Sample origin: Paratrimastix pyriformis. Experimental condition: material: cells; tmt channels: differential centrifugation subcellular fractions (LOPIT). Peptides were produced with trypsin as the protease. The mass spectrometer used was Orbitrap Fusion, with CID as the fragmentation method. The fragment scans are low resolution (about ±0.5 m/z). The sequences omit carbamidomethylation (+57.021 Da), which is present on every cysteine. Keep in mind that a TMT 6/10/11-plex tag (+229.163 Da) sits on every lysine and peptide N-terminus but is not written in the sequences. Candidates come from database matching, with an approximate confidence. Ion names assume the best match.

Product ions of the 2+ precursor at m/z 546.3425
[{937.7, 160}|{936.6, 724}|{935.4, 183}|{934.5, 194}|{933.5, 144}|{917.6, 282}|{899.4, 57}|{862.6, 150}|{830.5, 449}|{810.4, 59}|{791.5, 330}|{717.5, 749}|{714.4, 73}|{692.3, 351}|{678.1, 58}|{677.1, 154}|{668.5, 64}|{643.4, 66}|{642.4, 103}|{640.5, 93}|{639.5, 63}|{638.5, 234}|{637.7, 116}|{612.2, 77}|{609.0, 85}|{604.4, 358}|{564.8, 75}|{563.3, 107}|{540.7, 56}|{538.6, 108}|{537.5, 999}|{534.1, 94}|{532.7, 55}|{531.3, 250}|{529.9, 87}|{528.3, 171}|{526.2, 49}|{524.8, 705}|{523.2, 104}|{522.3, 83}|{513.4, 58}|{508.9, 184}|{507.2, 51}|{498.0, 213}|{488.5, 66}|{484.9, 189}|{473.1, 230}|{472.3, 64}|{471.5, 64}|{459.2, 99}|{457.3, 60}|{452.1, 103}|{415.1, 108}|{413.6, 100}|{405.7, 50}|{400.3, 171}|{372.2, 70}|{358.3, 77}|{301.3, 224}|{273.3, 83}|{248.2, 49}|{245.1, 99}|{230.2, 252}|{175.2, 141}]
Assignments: 175.2 y1 | 692.3 y6 | 791.5 y7 | 301.3 b1 | 400.3 b2 | 457.3 b3 | 604.4 b4 | 717.5 b5 | 830.5 b6 | 917.6 b7 | 358.3 y3-NH3 | 273.3 a1 | 372.2 a2 | 537.5 precursor-H2O^2
Best match: AVGFLLSR
ID confidence: confident, 99%
Precursor error: +0.3 ppm | Cleavages seen: 7 of 7 | From protein: 26S proteasome non-ATPase regulatory subunit 1 B (PAPYR_5633, A0ABQ8UL47) | Species: Paratrimastix pyriformis | Cleavage: one end was not made by the enzyme | Stretches of unproven order: none